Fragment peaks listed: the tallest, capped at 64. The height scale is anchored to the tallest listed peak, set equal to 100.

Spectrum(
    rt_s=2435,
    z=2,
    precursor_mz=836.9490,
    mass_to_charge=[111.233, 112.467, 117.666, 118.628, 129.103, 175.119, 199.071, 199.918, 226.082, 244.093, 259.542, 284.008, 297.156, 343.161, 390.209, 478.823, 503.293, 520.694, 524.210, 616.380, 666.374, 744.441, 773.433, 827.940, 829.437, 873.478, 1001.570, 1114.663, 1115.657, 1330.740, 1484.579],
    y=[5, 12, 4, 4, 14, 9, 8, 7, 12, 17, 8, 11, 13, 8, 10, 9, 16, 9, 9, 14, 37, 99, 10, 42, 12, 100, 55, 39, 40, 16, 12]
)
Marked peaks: 175.12 = y1 +R | 390.21 = y4 +GTG | 503.29 = y5 +L | 616.38 = y6 +I | 744.44 = y8 +GA | 873.48 = y9 +E | 1001.57 = y10 +K | 1114.66 = y11 +L | 1330.74 = y13 +SE | 244.09 = b2 +EN | 343.16 = b3 +V | 226.08 = b2-H2O | 827.94 = precursor-H2O++ | 1115.66 = y11 13C
Proposed peptides:
* ENVSELKEGAILGTGR (prob. 99%)
Modified residues: none; Elemental formula: C70H121N21O26; Monoisotopic mass: 1671.8792 Da; Precursor mass error: +2.6 ppm; Protein match: Cell division cycle-associated protein 3 (CDCA3, Q99618); Residues: 226-241; Organism: Homo sapiens; Neutral mass: 1671.883 Da

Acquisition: Origin (species): Homo sapiens. The data were collected using HCD fragmentation.